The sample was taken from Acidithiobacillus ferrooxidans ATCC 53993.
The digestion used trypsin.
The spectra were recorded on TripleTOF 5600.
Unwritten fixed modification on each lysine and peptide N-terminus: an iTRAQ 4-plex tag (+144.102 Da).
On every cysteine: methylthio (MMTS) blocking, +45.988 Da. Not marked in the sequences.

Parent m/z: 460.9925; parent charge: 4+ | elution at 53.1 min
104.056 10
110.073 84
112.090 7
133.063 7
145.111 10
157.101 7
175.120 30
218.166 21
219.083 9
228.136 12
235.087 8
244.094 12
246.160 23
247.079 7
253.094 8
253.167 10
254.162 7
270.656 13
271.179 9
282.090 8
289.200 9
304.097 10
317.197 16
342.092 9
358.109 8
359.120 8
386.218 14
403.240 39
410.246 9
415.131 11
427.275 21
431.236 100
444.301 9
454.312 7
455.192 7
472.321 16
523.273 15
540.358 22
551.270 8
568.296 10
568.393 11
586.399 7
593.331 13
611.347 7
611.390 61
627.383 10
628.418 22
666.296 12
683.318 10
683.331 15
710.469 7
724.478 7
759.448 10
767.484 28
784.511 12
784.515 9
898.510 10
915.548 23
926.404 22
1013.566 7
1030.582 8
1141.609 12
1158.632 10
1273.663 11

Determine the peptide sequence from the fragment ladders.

Neutral mass 1839.941 Da (precursor m/z 460.9925, 4+).

y ladder (C-terminus first), start = water + proton (19.018):
y1 175.120: +156.102 = R
y3 444.301: +269.181 = a mass that would fit L/I + R
y5 628.418: +184.117 = a mass that would fit A + L/I
y ion 784.515: +156.097 = a mass that would fit R, or G + V
y ion 915.548: +131.033 = M
y ion 1030.582: +115.034 = D
y ion 1158.632: +128.050 = Q
y ion 1273.663: +115.031 = D
MH+ - last y ion: 567.29 = a gap, left open

b series read N-terminus first; origin at a proton (1.007):
b1 246.160: +245.153 = T with the terminal +144.10
b2 317.197: +71.037 = A
b3 431.236: +114.039 = N
b4 568.296: +137.060 = H
b5 683.318: +115.022 = D
b7 926.404: +243.086 = a mass that would fit D + Q, or E + N, or G + W

Result: TANHDQDM[gap 156.097][gap 184.117][gap 269.181]R, incomplete where a mass is shown.

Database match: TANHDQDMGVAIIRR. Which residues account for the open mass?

GV weighs 156.090, for the gap of 156.097.
AI weighs 184.121, for the gap of 184.117.
IR weighs 269.185, for the gap of 269.181.
Peptide mass: 1839.950 Da (calculated).

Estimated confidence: very strong
Assignments: 104.06 = M immonium | 110.07 = H immonium | 175.12 = y1 | 218.17 = a1 | 228.14 = int. GVA | 244.09 = int. DQ | 246.16 = b1 | 253.09 = int. HD | 289.20 = a2 | 304.10 = int. DMG | 317.20 = b2 | 359.12 = int. DQD | 403.24 = a3 | 427.28 = y3-NH3 | 431.24 = b3 | 444.30 = y3 | 454.31 = int. AIIR | 455.19 = b7-NH3^2+ | 540.36 = y4-NH3 | 551.27 = b4-NH3 | 568.30 = b4 | 611.39 = y5-NH3 | 628.42 = y5 | 666.30 = b5-NH3 | 683.32 = b5 | 710.47 = y6-NH3 | 767.48 = y7-NH3 | 784.52 = y7 | 915.55 = y8 | 926.40 = b7 | 1013.57 = y9-NH3 | 1030.58 = y9 | 1141.61 = y10-NH3 | 1158.63 = y10 | 1273.66 = y11